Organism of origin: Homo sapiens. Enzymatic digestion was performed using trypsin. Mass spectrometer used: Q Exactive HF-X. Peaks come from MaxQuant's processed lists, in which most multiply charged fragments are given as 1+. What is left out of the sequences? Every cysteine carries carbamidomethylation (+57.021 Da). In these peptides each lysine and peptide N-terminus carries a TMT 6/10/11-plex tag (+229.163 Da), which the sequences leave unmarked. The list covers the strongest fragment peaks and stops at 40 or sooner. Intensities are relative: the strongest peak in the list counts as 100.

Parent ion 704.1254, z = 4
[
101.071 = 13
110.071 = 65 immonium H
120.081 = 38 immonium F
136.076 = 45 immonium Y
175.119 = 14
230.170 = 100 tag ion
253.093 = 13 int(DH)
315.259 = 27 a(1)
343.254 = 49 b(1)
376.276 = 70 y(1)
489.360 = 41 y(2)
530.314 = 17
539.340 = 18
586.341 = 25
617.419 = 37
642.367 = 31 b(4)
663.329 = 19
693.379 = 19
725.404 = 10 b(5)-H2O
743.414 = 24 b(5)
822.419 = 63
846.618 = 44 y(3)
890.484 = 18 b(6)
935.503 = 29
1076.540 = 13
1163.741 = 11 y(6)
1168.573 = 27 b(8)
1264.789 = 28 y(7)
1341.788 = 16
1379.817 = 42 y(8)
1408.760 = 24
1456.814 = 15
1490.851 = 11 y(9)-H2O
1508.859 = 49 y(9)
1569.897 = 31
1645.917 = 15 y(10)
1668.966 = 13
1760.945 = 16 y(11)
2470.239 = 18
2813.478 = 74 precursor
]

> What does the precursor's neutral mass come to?
The value is 2812.472 Da, the product of (m/z − 1.00728) and 4.

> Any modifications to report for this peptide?
No modification to report.

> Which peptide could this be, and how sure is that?
1. IPSDTFYDHEDTTTDKLK: high

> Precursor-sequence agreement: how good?
The theoretical value, m/z 704.1258, yields a relative error of -0.5 ppm.